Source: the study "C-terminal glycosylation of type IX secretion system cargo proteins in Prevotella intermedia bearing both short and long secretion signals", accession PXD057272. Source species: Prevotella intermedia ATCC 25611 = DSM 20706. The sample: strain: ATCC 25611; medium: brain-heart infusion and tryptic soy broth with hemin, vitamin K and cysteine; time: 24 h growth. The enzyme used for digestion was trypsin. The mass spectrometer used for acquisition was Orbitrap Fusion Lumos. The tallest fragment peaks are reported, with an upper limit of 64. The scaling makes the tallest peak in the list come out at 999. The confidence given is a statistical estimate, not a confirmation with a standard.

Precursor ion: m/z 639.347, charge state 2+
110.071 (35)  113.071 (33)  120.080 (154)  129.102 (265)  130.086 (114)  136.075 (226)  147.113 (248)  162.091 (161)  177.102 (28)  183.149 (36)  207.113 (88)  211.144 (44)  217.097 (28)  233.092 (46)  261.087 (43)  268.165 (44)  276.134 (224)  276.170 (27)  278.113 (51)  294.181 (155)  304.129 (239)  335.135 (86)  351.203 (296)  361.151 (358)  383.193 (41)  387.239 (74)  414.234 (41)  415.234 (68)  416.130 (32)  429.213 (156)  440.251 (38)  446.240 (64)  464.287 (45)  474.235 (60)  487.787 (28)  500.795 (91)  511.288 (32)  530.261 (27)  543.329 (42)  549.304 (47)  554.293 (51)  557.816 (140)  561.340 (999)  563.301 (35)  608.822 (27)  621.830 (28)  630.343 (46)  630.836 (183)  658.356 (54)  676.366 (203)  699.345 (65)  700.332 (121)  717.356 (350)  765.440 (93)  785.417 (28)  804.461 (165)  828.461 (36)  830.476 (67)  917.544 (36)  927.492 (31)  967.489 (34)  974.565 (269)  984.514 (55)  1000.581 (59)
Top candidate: [+26.0157]-YNGLKDPLGFK
Estimated probability: 80%
Lower-ranked matches: another sequence or form (confidence 20%)
Precursor neutral mass: 1276.679 Da
Peak assignments:
120.080: imm F
129.102: y1-H2O
130.086: y1-NH3
136.075: imm Y
147.113: y1
162.091: a1
183.149: internal-PL-CO
211.144: internal-PL
268.165: internal-PLG
276.134: a2
276.170: y2-H2O
294.181: y2
304.129: b2
351.203: y3
361.151: b3
383.193: internal-DPLG
414.234: internal-GLKD
415.234: internal-PLGF
446.240: a4
464.287: y4
474.235: b4
487.787: y9++
561.340: y5
630.343: p-H2O++
630.836: p-NH3++
658.356: y6-H2O
676.366: y6
699.345: b6-H2O
700.332: b6-NH3
717.356: b6
804.461: y7
917.544: y8
927.492: b8
967.489: b9-NH3
974.565: y9
984.514: b9